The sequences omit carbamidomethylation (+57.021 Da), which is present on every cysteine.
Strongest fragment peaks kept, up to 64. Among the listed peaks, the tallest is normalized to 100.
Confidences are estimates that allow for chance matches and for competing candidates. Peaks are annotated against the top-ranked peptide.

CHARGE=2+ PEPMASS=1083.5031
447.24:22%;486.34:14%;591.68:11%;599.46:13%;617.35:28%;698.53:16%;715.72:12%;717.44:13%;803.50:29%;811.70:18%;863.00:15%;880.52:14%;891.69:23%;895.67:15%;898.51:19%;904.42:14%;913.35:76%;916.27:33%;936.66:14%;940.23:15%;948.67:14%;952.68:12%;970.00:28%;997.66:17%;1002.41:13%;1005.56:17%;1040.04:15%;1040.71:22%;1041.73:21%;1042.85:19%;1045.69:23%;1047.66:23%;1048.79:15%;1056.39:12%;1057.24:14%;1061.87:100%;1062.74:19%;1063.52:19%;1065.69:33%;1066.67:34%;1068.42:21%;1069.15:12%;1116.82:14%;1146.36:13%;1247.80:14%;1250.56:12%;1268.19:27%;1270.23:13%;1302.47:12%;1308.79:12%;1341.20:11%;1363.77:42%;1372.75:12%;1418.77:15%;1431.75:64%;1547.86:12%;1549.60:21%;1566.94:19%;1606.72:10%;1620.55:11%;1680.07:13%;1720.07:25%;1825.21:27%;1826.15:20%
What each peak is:
  447.24 y4
  617.35 y6
  803.50 y7
  1045.69 y9
  1116.82 y10
  1431.75 y13
  880.52 y16^2
  997.66 y18^2
  1250.56 b11
  1363.77 b12
  1549.60 b13
  599.46 y6-H2O
  898.51 y8-H2O
  717.44 b6-H2O
  904.42 b8-NH3
  916.27 y17^2 or y8
What it could be:
1. (+43.01)-EYAQSIGEEAEIWAVGQDK | good
Mods: carbamylation on the N-terminus | Chemical formula: C94H140N24O35 | Theoretical neutral mass: 2164.9913 Da | Precursor error: +0.2 ppm | Matched intensity: 28% | Bond coverage: 9 of 18 | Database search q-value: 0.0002 | Precursor neutral mass: 2164.992 Da

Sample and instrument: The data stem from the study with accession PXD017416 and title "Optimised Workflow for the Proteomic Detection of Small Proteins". organism=Bacillus subtilis subsp. subtilis str. 168. The sample: strain: 168 trp+; material: cells; extract: Lys-C digest; method: LTQ Orbitrap Elite, CID. The fragments were produced by CID. Fragment tolerance: 0.5 m/z.